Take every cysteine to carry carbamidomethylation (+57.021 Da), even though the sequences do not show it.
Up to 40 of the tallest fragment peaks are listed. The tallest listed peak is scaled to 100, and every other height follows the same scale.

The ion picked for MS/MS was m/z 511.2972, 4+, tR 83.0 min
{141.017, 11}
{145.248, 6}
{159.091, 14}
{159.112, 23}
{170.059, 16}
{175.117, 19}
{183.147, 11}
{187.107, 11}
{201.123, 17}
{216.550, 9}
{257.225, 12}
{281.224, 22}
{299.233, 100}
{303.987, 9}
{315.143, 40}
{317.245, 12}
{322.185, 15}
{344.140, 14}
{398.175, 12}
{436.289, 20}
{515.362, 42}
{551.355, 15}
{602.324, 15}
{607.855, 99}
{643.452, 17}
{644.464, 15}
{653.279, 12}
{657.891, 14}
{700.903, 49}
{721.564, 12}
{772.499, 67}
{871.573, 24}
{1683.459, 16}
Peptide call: WQTLLSVDDLVEKLVKR
Estimated confidence: 0.99
Molecular formula: C93H156N24O27 | Calculated monoisotopic mass: 2041.1572 Da | Precursor mass error: +1.2 ppm | Backbone bonds with an ion: 8 of 16 | From protein: N-acetylglucosamine-6-sulfatase (GNS, P15586) | Position in protein: 293-309 | Organism: Homo sapiens | Neutral mass: 2041.160 Da
Ion assignments: Imm-W (159.091), internal-SV-28 (159.112), y1 (175.117), internal-SV (187.107), internal-LS (201.123), b2 (315.143), internal-DDL (344.140), b3-18 (398.175), y7^2 (436.289), y4 (515.362), y10^2 (607.855), y5 (643.452), y12^2 (700.903), y6 (772.499), y7 (871.573)

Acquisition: Origin (species): Homo sapiens. The sample: material: urine; method: MStern blot, Q Exactive, 75 min gradient, DDA. Proteins were proteolysed with trypsin. Fragmentation mode: HCD.